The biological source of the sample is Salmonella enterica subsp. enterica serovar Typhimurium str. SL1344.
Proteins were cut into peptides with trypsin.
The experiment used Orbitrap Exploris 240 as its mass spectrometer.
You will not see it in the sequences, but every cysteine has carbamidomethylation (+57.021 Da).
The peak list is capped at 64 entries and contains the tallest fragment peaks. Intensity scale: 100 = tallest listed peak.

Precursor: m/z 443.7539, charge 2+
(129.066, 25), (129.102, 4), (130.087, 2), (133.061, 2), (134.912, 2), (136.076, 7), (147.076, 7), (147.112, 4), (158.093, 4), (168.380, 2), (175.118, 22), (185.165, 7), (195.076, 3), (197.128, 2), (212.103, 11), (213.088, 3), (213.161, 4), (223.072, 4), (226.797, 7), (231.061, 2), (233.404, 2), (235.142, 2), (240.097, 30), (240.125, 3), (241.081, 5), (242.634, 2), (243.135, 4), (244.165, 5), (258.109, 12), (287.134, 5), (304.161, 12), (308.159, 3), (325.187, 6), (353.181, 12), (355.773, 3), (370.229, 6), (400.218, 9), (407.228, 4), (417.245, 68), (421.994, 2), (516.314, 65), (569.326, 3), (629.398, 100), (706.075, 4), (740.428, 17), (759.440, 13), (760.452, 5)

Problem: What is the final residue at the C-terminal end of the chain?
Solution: Residue: arginine (R).

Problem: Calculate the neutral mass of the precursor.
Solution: From (m/z − 1.00728) × 2 we get 885.493 Da.

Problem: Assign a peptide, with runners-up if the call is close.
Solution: {"EQLVLER": "99%"}

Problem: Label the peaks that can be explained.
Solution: 158.093: y1-NH3 | 175.118: y1 | 185.165: internal-LV-CO | 213.161: internal-LV | 240.097: b2-H2O | 241.081: b2-NH3 | 243.135: internal-LE | 258.109: b2 | 287.134: y2-NH3 | 304.161: y2 | 353.181: b3-H2O | 370.229: y6-H2O++ | 400.218: y3-NH3 | 417.245: y3 | 516.314: y4 | 629.398: y5 | 740.428: y6-NH3

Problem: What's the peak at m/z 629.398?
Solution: m/z 629.398 is identified as y5, representing the last 5 residues (LVLER), charge 1+.

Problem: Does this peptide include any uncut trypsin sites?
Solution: None were missed.